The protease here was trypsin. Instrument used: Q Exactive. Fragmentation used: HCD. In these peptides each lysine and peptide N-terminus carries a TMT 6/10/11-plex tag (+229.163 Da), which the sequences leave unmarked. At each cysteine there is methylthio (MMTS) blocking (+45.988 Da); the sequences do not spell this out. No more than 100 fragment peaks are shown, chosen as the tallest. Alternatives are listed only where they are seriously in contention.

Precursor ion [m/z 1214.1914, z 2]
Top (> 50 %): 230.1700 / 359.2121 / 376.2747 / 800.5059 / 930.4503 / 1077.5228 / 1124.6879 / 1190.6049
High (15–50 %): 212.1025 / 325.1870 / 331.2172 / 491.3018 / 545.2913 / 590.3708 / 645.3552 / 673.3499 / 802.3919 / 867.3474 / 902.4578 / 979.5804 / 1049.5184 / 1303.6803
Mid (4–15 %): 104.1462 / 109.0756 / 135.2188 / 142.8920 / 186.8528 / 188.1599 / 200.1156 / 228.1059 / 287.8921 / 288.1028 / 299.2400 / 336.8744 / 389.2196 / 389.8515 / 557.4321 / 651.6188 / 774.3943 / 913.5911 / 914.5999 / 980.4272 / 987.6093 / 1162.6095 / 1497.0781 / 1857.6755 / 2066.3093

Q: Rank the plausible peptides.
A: EWQEQFLIPNLPLVDK [0.99]

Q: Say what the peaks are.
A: 376.2747 is y1 | 491.3018 is y2 | 590.3708 is y3 | 800.5059 is y5 | 913.5911 is y6 | 1124.6879 is y8 | 359.2121 is b1 | 545.2913 is b2 | 673.3499 is b3 | 802.3919 is b4 | 930.4503 is b5 | 1077.5228 is b6 | 1190.6049 is b7 | 1303.6803 is b8 | 331.2172 is a1 | 645.3552 is a3 | 774.3943 is a4 | 902.4578 is a5 | 1049.5184 is a6 | 1162.6095 is a7 | 212.1025 is internal PN | 325.1870 is internal IPN | 389.2196 is internal QFL | 230.1700 is intact tag | 914.5999 is y6 isotope

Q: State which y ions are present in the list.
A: y1, y2, y3, y5, y6 and y8.

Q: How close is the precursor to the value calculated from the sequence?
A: The m/z should be 1214.1880 in theory, so the error is +2.8 ppm.

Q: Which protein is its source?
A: Nipsnap homolog 3A (NIPSNAP3A, G1SU01), residues 108 to 123.